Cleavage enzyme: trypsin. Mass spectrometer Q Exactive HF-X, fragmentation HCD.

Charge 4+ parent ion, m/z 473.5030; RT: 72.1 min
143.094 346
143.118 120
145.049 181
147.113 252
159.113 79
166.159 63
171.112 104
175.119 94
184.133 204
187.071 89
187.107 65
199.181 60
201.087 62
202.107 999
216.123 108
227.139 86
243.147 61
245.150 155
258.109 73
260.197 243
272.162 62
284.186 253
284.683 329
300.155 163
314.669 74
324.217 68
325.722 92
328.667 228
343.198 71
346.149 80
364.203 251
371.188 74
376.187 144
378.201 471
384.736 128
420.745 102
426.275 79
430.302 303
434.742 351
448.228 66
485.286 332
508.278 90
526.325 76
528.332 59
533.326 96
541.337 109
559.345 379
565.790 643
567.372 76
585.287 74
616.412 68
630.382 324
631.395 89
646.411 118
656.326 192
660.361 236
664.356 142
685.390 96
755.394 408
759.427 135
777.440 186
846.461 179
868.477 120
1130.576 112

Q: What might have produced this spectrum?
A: GGPHVHAVIFDMAEGLIK (prob. 99%)

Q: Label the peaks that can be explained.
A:
m/z 147.113: y1
m/z 260.197: y2
m/z 430.302: y4
m/z 559.345: y5
m/z 630.382: y6
m/z 448.228: b5
m/z 585.287: b6
m/z 656.326: b7
m/z 328.667: b7++
m/z 755.394: b8
m/z 378.201: b8++
m/z 868.477: b9
m/z 434.742: b9++
m/z 508.278: b10++
m/z 1130.576: b11
m/z 565.790: b11++
m/z 541.337: y5-H2O
m/z 258.109: int(AEG)
m/z 300.155: int(EGL)
m/z 376.187: int(IFD)

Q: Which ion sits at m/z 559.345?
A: At m/z 559.345: y5, corresponding to the last 5 residues (EGLIK), charge 1+.

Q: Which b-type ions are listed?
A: b5, b6, b7, b8, b9, b10 and b11.

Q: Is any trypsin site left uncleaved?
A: No missed sites.